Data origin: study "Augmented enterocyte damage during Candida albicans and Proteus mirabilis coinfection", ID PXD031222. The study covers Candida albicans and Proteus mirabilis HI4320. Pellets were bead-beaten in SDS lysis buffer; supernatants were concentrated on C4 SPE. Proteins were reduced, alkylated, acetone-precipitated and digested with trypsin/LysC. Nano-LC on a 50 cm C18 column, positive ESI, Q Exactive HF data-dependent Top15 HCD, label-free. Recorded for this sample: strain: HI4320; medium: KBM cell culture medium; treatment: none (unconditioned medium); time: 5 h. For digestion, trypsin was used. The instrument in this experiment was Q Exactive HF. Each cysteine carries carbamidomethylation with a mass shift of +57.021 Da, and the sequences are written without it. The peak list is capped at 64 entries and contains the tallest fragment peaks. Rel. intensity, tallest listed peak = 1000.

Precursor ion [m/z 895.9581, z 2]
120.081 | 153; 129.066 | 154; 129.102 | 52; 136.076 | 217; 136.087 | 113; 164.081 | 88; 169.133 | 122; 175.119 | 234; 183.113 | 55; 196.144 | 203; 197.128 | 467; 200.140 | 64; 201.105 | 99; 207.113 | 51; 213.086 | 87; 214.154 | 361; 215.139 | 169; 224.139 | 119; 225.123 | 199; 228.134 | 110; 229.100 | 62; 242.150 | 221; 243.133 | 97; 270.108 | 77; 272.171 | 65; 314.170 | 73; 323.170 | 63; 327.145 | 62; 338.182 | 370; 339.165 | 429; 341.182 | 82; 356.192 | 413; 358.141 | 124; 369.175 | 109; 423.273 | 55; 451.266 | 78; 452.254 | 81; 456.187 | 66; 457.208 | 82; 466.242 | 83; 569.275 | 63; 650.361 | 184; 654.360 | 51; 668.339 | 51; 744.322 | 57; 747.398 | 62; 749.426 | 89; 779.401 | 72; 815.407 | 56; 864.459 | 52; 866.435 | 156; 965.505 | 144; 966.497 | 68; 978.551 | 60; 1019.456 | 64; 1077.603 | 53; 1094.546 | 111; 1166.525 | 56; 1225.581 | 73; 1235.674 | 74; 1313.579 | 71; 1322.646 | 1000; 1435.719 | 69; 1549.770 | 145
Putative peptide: QINLPMEVSEAIYQR
Est. probability: 0.99
Other contenders: none close
Mods: none
Formula: C78H127N21O25S
Calculated mass: 1789.9033 Da
Mass error: -0.9 ppm
Share of listed intensity explained: 62%
Backbone bonds with an ion: 11 of 14
From protein: Protein HflC (hflC, B4F269)
Protein positions: 208-222
Observed mass: 1789.902 Da
Order not fixed by the main ion series: Q1-I2, A11-I12, Y13-Q14
Assignments:
- imm Y, 136.08
- y1, 175.12
- internal IN-CO, 200.14
- internal PM-CO, 201.11
- a2, 214.15
- b2-H2O, 224.14
- b2-NH3, 225.12
- internal IN, 228.13
- internal PM, 229.10
- b2, 242.15
- internal EAI, 314.17
- b3-H2O, 338.18
- b3-NH3, 339.17
- b3, 356.19
- internal PME, 358.14
- b4-H2O, 451.27
- b4-NH3, 452.25
- internal PMEV, 457.21
- y3, 466.24
- y5, 650.36
- y6, 779.40
- y7, 866.44
- y8, 965.51
- y9, 1094.55
- y10, 1225.58
- y11, 1322.65
- y12, 1435.72
- y13, 1549.77